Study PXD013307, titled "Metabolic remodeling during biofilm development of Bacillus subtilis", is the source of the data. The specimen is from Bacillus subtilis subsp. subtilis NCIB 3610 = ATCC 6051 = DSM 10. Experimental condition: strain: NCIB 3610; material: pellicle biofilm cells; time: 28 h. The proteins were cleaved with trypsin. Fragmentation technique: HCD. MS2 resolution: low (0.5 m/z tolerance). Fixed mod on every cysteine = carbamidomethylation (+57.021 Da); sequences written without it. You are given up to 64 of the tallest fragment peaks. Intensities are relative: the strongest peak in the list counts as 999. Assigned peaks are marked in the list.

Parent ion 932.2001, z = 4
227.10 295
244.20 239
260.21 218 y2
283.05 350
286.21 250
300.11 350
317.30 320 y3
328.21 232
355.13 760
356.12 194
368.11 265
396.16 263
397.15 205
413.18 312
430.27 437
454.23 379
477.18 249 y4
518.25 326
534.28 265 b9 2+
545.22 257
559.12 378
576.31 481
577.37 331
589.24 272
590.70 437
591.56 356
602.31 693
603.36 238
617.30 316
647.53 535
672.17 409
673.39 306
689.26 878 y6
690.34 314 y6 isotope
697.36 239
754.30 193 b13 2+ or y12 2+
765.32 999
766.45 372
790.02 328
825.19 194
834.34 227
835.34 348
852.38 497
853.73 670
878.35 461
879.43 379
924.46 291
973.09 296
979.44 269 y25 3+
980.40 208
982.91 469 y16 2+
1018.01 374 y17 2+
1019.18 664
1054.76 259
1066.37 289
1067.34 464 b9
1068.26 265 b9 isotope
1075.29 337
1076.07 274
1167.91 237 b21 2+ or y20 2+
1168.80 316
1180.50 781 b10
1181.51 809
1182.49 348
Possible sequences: {"VPSTEEM[Oxidation]YNIIVDALAVCPTDRFWVNPDCGLK": "good, 90%"}
Modified residues: oxidation on M7
Chemical formula: C164H253N41O52S3
Monoisotopic mass: 3724.7575 Da
Precursor error: +3.7 ppm
Backbone bonds with an ion: 9 of 31
Observed mass: 3724.771 Da
Stretches of unproven order: V1-M7, Y8-N9, I11-L15, V17-N26, P27-D28, L31-K32